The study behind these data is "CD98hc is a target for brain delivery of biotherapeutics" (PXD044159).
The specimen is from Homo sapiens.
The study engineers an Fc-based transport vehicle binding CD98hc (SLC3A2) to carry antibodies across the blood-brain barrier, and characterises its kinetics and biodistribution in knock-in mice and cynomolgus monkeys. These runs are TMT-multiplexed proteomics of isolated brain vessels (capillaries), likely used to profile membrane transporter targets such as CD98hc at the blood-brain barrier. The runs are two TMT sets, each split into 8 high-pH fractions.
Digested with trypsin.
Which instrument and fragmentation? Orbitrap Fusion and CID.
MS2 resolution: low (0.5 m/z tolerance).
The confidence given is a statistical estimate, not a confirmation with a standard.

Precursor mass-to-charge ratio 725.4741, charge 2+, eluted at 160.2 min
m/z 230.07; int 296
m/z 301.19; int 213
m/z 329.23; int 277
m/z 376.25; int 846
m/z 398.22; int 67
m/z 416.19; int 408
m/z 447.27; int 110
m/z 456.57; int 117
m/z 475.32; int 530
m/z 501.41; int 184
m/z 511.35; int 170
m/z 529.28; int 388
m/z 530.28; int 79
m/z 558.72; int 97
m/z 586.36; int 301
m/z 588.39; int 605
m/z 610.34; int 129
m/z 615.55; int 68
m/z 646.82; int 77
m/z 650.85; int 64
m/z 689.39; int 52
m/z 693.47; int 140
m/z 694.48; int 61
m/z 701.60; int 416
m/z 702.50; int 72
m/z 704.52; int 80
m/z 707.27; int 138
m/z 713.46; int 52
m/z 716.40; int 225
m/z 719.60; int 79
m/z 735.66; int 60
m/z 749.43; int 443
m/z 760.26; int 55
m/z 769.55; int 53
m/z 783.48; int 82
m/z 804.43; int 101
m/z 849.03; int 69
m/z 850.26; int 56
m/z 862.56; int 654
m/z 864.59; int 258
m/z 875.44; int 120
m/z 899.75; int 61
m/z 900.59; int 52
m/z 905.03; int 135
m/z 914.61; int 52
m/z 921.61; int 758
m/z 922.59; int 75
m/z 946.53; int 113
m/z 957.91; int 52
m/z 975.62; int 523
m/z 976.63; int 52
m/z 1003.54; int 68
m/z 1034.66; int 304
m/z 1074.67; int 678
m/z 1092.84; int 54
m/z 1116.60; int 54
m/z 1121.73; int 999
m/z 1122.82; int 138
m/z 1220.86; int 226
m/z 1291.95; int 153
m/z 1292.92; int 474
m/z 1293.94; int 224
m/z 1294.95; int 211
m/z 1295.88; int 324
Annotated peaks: 376.25: y1, 475.32: y2, 588.39: y3, 701.60: y4, 864.59: y5, 921.61: y6, 1034.66: y7, 1121.73: y8, 329.23: b1, 416.19: b2, 529.28: b3, 586.36: b4, 749.43: b5, 862.56: b6, 975.62: b7, 1074.67: b8, 398.22: b2-H2O, 511.35: b3-H2O, 301.19: a1, 501.41: a3, 716.40: p-H2O(2+), 530.28: b3 iso1, 702.50: y4 iso1, 922.59: y6 iso1, 976.63: b7 iso1, 1122.82: y8 iso1
Putative IDs:
1. [TMT6plex]-VSIGYLLVK[TMT6plex] (0.99)
Monoisotopic mass: 1448.9372 Da
Mass error: -2.5 ppm
Matched intensity: 69%
Backbone bonds with an ion: 8 of 8
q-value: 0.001
Protein match: Collagen alpha-2(IV) chain (COL4A2, P08572)
Species: Homo sapiens
Measured neutral mass: 1448.934 Da